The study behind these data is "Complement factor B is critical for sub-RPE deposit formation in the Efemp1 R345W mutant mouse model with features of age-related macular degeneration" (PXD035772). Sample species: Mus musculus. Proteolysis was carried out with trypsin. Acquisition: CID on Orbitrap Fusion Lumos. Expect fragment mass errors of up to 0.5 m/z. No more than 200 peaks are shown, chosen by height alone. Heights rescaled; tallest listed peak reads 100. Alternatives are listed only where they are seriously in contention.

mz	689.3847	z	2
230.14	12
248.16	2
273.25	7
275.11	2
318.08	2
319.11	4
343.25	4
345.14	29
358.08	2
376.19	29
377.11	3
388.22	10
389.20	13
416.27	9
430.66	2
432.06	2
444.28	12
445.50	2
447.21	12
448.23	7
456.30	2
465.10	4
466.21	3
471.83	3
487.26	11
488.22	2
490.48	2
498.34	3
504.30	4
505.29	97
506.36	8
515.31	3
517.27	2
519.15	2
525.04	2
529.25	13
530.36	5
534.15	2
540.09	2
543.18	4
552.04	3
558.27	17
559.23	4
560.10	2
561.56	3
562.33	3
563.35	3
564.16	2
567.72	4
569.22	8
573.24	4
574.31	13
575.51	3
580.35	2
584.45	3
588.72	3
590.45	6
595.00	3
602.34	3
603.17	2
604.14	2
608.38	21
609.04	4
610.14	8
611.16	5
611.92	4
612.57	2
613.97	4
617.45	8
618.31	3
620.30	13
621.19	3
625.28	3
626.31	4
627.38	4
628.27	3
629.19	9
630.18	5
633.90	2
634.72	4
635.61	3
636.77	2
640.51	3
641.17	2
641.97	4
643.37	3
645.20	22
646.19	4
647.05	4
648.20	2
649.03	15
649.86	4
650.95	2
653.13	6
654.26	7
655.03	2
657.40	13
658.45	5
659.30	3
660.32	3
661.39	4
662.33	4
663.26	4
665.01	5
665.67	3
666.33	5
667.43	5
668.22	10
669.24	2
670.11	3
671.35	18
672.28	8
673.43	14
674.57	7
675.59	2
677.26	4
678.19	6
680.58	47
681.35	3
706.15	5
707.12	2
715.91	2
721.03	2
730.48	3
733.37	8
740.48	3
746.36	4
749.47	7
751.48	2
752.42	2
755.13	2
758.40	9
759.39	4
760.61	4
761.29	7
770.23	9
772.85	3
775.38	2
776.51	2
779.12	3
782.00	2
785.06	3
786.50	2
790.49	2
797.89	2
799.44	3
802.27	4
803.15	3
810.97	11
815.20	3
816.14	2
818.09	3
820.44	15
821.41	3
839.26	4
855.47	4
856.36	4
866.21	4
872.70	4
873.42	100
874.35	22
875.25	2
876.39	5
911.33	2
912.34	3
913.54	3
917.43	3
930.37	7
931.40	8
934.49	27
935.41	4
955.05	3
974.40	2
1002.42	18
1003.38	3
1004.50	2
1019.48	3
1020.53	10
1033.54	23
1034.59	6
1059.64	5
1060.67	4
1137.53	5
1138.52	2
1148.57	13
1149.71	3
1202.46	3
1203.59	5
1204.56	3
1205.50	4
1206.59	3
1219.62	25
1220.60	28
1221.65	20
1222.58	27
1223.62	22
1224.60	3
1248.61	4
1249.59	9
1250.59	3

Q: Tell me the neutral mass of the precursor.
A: Taking the proton mass 1.00728 off the m/z and then multiplying by 2 gives 1376.755 Da.

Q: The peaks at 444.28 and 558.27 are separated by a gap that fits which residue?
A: Delta = 113.99; match: asparagine (N) (residue mass 114.04).

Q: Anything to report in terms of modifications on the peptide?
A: Yes (a TMT 6/10/11-plex tag on the N-terminus and a TMT 6/10/11-plex tag on K8).

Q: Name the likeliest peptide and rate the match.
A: (+229.16)-DVNSLDEK(+229.16) - 99%

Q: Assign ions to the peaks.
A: 376.19 -> y1+; 505.29 -> y2+; 620.30 -> y3+; 733.37 -> y4+; 820.44 -> y5+; 934.49 -> y6+; 1033.54 -> y7+; 345.14 -> b1+; 444.28 -> b2+; 558.27 -> b3+; 645.20 -> b4+; 758.40 -> b5+; 873.42 -> b6+; 1002.42 -> b7+; 487.26 -> y2-H2O+; 602.34 -> y3-H2O+; 416.27 -> a2+; 680.58 -> precursor-H2O++; 377.11 -> y1+ M+1; 506.36 -> y2+ M+1; 559.23 -> b3+ M+1; 621.19 -> y3+ M+1; 646.19 -> b4+ M+1; 759.39 -> b5+ M+1; 821.41 -> y5+ M+1; 874.35 -> b6+ M+1; 935.41 -> y6+ M+1; 1003.38 -> b7+ M+1; 1034.59 -> y7+ M+1